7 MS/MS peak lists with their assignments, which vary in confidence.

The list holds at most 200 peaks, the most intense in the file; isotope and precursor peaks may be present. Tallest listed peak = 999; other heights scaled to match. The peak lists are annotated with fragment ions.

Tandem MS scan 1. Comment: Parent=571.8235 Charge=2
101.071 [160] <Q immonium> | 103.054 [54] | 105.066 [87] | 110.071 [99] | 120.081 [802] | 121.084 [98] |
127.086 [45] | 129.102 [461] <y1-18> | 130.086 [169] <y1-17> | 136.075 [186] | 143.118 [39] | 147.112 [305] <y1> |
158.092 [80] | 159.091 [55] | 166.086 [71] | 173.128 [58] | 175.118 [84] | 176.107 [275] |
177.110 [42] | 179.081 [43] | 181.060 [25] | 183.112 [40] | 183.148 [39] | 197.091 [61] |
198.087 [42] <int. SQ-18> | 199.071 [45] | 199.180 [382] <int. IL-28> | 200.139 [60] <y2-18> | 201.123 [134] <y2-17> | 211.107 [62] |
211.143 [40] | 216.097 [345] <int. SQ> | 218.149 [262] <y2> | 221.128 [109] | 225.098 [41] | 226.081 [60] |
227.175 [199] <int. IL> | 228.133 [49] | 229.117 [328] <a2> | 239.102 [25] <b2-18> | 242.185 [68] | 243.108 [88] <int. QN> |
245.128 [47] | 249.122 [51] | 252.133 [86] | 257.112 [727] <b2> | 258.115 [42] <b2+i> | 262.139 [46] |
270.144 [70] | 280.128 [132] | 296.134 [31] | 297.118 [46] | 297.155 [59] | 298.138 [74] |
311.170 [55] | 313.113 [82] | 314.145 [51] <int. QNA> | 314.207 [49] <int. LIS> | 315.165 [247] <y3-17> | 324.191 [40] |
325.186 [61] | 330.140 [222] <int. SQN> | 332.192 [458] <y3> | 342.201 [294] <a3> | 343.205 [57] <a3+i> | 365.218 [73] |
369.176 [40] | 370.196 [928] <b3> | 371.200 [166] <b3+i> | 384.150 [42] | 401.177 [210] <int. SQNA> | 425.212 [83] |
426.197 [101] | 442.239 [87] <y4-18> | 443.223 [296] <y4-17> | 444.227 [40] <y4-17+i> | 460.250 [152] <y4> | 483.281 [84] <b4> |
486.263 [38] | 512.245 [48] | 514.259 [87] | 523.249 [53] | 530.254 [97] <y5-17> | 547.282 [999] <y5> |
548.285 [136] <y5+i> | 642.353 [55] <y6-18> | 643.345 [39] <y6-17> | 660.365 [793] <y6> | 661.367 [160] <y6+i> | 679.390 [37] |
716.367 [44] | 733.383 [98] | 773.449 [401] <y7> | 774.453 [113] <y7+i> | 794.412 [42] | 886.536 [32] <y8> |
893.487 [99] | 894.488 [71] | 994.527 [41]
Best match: [+27.9949]-DILLISQNAK
Assignment confidence: 0.90
Monoisotopic mass: 1141.6343 Da
Precursor mass error: -1.6 ppm
Bond coverage: 8 of 9

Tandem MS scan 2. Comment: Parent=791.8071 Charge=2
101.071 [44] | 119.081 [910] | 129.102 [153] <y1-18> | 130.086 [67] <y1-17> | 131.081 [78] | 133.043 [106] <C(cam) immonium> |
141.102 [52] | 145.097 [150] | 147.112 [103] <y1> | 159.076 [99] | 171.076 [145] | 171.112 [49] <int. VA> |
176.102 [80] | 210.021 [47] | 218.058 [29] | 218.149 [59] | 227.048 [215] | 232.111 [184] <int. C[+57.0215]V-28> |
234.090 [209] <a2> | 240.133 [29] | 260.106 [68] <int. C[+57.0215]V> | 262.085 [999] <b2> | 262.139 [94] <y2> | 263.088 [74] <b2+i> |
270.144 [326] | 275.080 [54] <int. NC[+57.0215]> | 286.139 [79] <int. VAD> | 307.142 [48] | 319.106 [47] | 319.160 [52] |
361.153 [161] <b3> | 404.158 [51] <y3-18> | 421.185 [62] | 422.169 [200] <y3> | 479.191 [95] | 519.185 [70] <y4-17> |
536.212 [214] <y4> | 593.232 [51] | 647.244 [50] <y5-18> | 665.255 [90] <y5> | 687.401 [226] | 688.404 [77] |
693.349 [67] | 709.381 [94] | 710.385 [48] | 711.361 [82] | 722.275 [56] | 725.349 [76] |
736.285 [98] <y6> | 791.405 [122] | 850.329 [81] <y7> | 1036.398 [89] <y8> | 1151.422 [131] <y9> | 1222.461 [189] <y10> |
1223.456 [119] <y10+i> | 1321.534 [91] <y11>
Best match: TC[+57.0215]VADE[+57.0215]NAENC[+57.0215]DK
Assignment confidence: 0.70

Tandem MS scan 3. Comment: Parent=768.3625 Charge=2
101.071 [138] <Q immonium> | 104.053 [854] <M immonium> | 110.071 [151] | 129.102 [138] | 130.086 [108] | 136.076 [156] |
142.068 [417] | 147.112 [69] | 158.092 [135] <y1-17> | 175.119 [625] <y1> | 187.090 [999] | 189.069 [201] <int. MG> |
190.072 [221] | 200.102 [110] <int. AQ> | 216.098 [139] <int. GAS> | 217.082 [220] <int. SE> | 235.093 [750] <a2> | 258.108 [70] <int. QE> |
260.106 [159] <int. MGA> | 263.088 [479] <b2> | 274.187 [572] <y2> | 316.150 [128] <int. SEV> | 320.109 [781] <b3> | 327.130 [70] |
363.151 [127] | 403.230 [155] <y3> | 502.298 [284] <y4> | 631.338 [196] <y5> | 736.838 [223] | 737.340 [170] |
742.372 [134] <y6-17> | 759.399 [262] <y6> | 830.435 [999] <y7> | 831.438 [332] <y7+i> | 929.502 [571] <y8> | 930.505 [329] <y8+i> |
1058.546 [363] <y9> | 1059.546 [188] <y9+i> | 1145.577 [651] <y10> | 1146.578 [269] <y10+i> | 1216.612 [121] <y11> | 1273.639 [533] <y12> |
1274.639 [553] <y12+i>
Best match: MMGASEVAQEVEVR
Assignment confidence: 0.99
Monoisotopic mass: 1534.7120 Da
Precursor mass error: -1.0 ppm
Bond coverage: 12 of 13

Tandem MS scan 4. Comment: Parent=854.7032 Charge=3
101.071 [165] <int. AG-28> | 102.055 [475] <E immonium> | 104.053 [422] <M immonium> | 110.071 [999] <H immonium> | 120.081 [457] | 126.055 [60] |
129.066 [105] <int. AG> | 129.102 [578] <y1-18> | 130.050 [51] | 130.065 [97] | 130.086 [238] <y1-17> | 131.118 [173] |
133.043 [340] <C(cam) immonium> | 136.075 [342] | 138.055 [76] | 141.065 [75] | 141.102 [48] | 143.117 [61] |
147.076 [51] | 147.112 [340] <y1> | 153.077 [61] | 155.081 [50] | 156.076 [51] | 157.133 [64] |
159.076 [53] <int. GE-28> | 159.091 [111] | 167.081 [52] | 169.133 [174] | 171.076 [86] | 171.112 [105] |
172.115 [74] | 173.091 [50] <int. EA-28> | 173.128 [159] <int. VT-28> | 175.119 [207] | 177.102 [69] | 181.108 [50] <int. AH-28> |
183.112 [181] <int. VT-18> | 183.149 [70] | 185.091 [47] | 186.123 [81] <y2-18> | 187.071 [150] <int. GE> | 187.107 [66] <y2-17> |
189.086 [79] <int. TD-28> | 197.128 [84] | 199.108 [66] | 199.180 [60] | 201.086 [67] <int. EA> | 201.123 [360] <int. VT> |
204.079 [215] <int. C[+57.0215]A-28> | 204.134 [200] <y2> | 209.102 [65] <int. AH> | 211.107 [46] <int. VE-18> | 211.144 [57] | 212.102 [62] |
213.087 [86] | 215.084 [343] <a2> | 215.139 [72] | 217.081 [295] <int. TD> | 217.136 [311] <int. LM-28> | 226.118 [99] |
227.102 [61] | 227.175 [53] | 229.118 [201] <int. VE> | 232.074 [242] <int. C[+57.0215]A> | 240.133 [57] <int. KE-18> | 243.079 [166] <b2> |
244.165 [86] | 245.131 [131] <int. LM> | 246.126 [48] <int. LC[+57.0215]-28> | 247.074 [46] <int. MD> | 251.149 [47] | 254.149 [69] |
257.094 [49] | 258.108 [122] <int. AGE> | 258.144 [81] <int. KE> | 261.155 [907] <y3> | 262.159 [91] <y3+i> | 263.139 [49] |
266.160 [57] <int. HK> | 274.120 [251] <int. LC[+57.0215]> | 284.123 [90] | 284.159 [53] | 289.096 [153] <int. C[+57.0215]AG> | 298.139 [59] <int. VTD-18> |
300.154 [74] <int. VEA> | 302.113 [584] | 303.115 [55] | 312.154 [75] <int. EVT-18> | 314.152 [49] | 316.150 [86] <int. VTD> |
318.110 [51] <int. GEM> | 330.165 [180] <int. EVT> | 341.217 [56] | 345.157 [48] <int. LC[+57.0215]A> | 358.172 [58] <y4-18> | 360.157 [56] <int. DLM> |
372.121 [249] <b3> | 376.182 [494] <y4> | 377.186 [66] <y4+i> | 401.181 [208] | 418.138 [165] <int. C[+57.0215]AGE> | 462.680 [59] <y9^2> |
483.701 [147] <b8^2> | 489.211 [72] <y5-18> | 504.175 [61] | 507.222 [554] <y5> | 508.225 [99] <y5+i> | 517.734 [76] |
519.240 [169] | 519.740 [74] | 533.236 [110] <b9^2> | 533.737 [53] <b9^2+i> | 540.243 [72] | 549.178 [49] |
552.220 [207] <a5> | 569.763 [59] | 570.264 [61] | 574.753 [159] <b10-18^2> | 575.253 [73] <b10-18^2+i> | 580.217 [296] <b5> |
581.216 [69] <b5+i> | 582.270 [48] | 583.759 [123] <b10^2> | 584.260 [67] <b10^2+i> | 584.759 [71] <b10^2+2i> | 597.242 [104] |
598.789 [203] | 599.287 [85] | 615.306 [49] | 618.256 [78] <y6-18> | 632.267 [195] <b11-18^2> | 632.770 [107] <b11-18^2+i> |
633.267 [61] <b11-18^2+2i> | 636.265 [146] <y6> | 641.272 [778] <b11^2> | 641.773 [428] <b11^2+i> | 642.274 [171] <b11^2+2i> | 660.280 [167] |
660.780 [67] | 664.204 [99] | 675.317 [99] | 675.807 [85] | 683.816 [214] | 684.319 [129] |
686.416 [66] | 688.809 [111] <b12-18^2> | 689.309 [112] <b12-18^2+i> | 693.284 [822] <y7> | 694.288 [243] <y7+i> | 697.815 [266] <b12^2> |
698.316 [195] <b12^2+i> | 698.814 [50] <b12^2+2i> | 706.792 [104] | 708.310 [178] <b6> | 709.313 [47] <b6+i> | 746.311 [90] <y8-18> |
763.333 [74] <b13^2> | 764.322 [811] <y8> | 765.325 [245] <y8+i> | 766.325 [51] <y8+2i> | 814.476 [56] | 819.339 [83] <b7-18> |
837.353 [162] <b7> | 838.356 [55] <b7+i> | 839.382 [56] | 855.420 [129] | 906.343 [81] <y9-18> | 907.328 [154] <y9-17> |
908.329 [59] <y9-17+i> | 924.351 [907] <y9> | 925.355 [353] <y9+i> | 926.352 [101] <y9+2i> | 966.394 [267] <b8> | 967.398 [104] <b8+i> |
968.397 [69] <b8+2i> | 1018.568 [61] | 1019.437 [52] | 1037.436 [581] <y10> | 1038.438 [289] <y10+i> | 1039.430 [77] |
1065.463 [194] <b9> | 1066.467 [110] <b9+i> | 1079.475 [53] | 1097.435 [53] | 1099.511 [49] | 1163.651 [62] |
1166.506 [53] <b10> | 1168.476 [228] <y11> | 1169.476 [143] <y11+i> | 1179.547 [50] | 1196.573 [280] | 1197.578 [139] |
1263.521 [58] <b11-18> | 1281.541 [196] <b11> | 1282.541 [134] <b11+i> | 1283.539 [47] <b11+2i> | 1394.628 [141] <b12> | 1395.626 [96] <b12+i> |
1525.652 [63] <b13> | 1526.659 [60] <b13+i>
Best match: C[+39.9949]VEAHKEEVTDLMLC[+57.0215]AGEMDGGK
Assignment confidence: 0.75

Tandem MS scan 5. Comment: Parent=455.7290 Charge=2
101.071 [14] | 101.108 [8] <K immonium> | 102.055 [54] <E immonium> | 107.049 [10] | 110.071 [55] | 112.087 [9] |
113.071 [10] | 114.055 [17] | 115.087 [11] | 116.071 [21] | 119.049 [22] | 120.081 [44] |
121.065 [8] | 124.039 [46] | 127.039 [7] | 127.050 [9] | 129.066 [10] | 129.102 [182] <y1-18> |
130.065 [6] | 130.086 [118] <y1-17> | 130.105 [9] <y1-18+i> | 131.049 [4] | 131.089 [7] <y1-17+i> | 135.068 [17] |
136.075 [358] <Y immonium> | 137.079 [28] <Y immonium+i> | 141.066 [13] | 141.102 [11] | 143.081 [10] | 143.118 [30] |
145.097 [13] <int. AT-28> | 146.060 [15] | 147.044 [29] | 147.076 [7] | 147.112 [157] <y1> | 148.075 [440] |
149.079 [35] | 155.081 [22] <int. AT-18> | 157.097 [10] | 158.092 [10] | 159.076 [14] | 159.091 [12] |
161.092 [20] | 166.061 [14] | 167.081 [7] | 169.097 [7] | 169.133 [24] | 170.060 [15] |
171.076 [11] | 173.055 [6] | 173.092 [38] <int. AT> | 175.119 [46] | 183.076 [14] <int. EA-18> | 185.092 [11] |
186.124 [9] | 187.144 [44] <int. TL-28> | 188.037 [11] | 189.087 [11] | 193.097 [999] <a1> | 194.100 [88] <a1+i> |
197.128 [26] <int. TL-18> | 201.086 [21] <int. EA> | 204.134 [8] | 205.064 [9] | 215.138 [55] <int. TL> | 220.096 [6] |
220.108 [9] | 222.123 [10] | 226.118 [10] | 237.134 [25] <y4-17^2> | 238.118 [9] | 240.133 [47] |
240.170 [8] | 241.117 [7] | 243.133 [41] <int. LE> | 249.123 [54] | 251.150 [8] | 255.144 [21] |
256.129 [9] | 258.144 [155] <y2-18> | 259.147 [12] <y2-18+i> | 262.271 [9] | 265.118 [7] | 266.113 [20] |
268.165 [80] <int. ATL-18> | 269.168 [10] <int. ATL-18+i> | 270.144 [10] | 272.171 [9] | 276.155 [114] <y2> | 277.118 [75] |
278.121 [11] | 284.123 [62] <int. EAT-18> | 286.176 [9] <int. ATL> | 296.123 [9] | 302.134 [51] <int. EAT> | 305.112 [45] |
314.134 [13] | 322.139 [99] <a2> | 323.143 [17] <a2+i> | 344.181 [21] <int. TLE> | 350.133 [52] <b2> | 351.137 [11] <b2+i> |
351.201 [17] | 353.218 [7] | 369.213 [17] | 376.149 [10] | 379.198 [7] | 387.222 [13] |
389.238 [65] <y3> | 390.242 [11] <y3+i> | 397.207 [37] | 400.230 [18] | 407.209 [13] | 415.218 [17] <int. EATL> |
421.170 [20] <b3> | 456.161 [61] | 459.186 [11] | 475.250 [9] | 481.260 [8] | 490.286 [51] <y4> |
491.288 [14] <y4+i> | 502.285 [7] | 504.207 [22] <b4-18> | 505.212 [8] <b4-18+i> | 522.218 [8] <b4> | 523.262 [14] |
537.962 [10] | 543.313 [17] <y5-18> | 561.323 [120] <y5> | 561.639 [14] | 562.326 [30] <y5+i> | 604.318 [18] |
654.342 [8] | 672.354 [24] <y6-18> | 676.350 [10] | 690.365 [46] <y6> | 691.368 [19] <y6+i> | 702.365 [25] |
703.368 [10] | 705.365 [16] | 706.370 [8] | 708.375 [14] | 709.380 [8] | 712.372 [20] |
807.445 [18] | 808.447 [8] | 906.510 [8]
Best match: [+57.0215]-YEATLEK
Assignment confidence: 0.90
Monoisotopic mass: 909.4444 Da
Precursor mass error: -1.0 ppm
Bond coverage: 6 of 6
From protein: Albumin (Alb, P02770)

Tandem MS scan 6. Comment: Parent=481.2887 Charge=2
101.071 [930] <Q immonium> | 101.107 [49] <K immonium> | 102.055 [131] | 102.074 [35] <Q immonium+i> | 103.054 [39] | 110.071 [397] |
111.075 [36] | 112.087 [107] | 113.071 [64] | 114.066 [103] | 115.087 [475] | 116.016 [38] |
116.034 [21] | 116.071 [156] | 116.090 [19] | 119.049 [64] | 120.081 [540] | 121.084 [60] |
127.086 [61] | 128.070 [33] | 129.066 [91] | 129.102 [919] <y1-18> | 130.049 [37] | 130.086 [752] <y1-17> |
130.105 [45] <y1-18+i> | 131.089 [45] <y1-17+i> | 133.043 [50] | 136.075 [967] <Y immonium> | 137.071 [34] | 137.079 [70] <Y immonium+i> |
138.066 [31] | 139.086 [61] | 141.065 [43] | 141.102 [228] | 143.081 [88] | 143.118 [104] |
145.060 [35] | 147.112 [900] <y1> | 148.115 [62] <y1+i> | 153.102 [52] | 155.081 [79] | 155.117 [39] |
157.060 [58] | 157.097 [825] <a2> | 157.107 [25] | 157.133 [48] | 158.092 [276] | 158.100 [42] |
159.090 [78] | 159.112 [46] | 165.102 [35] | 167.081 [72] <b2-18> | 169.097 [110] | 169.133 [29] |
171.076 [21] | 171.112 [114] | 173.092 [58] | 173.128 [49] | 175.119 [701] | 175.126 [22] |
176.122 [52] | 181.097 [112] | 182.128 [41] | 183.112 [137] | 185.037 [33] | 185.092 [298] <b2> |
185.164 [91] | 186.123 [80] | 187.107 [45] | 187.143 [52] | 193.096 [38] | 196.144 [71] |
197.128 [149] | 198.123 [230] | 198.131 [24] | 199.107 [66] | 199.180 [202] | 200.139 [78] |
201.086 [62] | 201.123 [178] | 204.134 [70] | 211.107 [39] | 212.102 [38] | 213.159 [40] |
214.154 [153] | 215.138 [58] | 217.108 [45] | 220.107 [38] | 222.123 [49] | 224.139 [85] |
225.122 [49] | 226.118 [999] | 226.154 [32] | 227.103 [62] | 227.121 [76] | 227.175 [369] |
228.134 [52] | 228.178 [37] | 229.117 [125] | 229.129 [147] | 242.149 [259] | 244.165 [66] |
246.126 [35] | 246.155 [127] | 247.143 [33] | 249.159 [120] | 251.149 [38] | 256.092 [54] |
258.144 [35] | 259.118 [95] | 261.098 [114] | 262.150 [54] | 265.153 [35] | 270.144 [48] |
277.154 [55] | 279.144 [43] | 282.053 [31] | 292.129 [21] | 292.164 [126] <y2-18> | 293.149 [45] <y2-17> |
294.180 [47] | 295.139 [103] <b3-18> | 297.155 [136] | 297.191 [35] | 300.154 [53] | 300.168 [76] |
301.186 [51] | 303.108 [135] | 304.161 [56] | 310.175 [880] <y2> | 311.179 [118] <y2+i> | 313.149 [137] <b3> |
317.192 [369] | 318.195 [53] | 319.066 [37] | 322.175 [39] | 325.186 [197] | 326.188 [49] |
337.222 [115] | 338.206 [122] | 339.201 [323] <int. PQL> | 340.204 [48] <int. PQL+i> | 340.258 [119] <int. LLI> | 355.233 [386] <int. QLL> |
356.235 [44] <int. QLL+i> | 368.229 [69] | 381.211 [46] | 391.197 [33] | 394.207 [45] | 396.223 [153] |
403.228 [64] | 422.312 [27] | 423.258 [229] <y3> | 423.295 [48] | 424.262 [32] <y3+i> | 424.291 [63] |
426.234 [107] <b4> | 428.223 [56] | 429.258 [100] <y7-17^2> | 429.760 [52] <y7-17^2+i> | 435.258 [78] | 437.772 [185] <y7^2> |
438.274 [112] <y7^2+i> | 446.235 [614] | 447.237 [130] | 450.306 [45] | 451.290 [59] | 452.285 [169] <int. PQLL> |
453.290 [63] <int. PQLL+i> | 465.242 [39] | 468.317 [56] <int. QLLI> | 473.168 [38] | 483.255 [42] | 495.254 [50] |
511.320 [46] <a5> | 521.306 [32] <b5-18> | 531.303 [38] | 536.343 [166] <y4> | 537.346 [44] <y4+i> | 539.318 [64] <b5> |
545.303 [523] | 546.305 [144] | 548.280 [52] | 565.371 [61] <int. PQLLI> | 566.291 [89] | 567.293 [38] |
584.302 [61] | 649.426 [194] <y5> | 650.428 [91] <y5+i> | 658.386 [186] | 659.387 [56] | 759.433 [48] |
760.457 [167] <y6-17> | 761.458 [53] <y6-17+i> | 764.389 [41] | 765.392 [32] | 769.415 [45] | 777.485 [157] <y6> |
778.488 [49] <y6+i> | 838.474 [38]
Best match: SPQLLIYK
Assignment confidence: 0.99
Monoisotopic mass: 960.5644 Da
Precursor mass error: -1.6 ppm
Bond coverage: 7 of 7

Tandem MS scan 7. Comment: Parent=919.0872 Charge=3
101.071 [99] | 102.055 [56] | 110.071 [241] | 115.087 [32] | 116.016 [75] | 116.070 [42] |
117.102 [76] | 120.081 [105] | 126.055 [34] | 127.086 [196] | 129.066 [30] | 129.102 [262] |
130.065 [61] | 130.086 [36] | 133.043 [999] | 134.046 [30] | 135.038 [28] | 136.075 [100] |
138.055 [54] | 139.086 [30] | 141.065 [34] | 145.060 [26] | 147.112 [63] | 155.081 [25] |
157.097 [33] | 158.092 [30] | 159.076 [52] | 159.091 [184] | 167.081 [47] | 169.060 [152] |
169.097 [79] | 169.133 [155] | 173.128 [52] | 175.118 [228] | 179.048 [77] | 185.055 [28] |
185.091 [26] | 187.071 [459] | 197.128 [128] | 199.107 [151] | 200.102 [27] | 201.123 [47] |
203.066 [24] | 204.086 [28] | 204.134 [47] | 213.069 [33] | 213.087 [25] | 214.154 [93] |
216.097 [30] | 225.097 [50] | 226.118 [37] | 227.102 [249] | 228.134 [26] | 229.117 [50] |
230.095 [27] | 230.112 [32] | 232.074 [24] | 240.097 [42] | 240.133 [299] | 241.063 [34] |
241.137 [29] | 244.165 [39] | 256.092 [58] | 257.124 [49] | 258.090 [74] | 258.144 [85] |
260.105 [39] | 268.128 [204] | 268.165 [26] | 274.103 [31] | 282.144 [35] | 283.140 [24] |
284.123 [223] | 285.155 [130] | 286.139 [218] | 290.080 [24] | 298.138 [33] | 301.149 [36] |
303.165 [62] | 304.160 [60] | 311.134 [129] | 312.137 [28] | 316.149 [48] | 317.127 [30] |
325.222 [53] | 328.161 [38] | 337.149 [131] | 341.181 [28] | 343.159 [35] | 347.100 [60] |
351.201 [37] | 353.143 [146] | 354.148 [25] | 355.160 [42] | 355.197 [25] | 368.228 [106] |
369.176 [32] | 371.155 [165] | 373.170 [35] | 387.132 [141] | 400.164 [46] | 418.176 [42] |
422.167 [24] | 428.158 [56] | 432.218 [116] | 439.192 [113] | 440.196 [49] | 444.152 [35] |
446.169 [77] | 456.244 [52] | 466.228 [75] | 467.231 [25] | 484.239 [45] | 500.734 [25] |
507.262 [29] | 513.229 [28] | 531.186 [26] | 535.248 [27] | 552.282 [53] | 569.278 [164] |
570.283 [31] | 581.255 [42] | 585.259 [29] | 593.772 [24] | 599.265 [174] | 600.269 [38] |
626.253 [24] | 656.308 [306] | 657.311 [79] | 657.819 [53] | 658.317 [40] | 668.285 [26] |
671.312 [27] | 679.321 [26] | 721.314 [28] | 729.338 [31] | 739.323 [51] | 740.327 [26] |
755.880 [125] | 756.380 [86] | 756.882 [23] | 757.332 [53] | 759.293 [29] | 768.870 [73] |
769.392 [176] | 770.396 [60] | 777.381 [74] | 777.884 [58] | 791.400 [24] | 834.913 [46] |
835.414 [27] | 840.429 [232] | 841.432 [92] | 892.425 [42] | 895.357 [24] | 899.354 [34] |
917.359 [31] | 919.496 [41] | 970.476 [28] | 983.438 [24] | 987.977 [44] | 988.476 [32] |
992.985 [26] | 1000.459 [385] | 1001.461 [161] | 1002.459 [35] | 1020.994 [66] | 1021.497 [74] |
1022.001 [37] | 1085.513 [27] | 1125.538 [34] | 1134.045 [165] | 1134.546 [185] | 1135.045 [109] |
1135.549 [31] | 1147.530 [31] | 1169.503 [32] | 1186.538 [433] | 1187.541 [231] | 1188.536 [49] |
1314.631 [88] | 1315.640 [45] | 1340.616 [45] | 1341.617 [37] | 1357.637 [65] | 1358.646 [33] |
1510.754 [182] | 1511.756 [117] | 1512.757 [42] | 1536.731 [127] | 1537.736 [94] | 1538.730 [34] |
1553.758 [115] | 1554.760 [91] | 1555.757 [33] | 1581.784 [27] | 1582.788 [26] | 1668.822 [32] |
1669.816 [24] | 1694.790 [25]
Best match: no confident match

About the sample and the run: Biological source: Rattus norvegicus. Protein digestion was performed with trypsin.